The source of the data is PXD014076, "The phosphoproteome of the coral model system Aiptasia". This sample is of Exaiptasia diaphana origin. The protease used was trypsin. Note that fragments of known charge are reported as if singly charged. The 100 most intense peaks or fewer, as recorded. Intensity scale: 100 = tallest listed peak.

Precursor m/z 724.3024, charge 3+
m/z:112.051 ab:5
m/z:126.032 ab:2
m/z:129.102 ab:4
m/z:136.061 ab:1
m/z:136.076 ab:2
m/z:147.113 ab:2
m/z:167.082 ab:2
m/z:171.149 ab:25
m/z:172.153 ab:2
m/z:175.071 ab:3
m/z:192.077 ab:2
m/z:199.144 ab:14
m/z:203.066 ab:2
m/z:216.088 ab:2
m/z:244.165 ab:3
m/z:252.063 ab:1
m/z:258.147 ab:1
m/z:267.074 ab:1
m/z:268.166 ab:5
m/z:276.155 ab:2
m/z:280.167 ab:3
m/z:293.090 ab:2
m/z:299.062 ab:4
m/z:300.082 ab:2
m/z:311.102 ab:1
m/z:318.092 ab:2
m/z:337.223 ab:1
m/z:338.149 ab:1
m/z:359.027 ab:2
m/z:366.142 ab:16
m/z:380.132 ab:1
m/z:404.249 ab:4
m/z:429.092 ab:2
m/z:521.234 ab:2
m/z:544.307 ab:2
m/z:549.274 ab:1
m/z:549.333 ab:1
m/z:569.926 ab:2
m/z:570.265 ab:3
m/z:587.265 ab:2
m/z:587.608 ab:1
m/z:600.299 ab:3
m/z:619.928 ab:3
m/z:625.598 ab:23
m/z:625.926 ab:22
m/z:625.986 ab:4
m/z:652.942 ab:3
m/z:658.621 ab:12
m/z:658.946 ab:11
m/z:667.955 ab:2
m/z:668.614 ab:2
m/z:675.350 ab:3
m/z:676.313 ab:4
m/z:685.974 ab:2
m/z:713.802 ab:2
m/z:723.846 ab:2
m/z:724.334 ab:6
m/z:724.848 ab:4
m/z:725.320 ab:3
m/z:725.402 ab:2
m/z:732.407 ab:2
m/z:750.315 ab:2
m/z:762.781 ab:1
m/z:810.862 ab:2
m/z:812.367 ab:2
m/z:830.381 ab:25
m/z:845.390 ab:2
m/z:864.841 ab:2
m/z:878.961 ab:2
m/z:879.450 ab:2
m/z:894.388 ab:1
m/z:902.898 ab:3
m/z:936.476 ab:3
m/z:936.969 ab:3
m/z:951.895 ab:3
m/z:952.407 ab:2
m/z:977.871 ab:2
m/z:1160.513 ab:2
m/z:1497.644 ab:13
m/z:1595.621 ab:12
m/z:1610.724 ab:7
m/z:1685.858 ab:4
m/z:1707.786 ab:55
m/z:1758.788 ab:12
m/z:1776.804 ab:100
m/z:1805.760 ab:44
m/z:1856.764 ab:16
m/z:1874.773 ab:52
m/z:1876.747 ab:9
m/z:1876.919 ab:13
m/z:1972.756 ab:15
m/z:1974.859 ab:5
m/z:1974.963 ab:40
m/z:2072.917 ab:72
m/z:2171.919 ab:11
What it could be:
1. VVS[Phospho]PIAEHADEQES[Phospho]DKEK, probability 0.99
Formula: C84H137N23O40P2
Theoretical neutral mass: 2169.8868 Da
Precursor error: -0.7 ppm
Cleavages seen: 6 of 17
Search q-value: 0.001
Precursor neutral mass: 2169.885 Da
Stretches of unproven order: P4-I5, A6-D15
Peak assignments:
y15-H3PO4	1707.786
y16-H3PO4	1874.773
y15	1805.760
a2	171.149
b3	366.142
y16	1972.756
b2	199.144
y13-H3PO4	1497.644
y13	1595.621
y14-H3PO4	1610.724
b3-H3PO4	268.166
y1-H2O	129.102
y3	404.249
y16-H2O(2+)	977.871
a2+i	172.153
y12-H3PO4(2+)	713.802
y2	276.155
y10-H3PO4	1160.513
y1	147.113
a3	338.149
y2-H2O	258.147